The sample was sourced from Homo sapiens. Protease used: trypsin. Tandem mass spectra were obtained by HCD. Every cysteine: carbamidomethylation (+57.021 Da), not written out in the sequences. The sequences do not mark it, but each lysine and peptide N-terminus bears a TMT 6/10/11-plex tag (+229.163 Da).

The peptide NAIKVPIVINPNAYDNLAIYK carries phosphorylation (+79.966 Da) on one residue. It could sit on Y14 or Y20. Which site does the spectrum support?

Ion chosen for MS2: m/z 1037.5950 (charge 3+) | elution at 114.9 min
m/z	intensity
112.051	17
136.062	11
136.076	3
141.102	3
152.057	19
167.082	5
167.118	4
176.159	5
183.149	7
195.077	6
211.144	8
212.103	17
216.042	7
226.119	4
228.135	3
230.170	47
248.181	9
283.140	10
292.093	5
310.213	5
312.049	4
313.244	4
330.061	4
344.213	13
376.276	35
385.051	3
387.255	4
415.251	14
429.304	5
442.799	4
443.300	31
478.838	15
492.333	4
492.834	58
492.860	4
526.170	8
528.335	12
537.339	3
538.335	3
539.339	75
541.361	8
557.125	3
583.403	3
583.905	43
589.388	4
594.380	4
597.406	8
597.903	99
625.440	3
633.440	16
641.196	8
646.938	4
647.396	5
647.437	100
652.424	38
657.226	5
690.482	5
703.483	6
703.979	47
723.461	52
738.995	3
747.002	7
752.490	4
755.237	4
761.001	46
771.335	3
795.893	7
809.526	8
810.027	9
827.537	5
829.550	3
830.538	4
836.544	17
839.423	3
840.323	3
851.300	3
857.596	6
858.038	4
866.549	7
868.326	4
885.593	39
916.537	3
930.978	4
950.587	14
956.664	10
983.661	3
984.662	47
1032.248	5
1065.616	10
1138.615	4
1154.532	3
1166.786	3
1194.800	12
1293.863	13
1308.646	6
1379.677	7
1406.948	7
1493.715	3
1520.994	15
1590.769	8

Modification at Y14 explains y2 at 539.339, y3 at 652.424 and y4 at 723.461; modification at Y20 does not. The residue carrying it is Y14: NAIKVPIVINPNAY[Phospho]DNLAIYK.

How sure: confident, 99%
Labelled peaks: 136.076 imm. Y | 183.149 internal-PI-CO | 211.144 internal-PI | 212.103 internal-NP | 216.042 imm. Y(ph) | 228.135 internal-IN | 230.170 cleaved tag | 283.140 internal-PNA | 310.213 internal-VPI | 344.213 b1 | 376.276 y1 | 387.255 a2 | 415.251 b2 | 443.300 b4^2 | 492.834 b5^2 | 526.170 internal-PNAY[Phospho] | 528.335 b3 | 537.339 internal-PIVIN | 539.339 y2 | 541.361 b6^2 | 589.388 b7-NH3^2 | 597.903 b7^2 | 641.196 internal-PNAY[Phospho]D | 647.437 b8^2 | 652.424 y3 | 703.979 b9^2 | 723.461 y4 | 752.490 b10-NH3^2 | 755.237 internal-PNAY[Phospho]DN | 761.001 b10^2 | 795.893 y11^2 | 809.526 b11^2 | 810.027 b11^2 isotope | 836.544 y5 | 857.596 a4 | 858.038 b12-NH3^2 | 866.549 b12^2 | 885.593 b4 | 950.587 y6 | 956.664 a5 | 984.662 b5 | 1065.616 y7 | 1194.800 b7 | 1293.863 b8 | 1308.646 y8 | 1379.677 y9 | 1406.948 b9 | 1493.715 y10 | 1520.994 b10 | 1590.769 y11